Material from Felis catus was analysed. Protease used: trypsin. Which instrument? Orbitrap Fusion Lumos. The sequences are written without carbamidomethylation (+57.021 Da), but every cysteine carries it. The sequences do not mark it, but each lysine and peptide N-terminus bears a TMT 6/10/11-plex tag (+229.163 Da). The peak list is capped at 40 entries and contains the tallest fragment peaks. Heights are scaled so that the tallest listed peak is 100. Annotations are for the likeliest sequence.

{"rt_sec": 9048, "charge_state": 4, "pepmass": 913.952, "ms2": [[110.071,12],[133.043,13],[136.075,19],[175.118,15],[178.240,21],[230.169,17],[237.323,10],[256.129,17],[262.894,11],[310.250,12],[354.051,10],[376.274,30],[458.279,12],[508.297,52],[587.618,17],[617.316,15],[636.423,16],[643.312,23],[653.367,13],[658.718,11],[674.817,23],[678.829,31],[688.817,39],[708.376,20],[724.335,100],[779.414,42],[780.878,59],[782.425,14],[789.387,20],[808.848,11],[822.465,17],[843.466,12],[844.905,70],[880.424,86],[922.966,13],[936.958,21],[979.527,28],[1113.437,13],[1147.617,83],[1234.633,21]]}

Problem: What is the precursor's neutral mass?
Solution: 3651.779 Da, calculated as (m/z − 1.00728) × 4.

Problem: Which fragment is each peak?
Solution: 175.12: y1; 508.30: y4; 708.38: y6; 779.41: y7; 979.53: y9; 1147.62: y11; 458.28: b2; 822.47: b5; 688.82: b9²⁺; 724.34: b10²⁺; 780.88: b11²⁺; 844.91: b12²⁺; 880.42: b13²⁺; 936.96: b14²⁺; 256.13: internal ASP; 110.07: immonium H; 133.04: immonium C(cam); 230.17: intact tag

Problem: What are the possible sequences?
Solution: LDNLHSCFCALQALIDSCASPASLAAEPHVR (prob. 0.99)

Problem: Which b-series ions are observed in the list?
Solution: b2, b5, b9, b10, b11, b12, b13 and b14.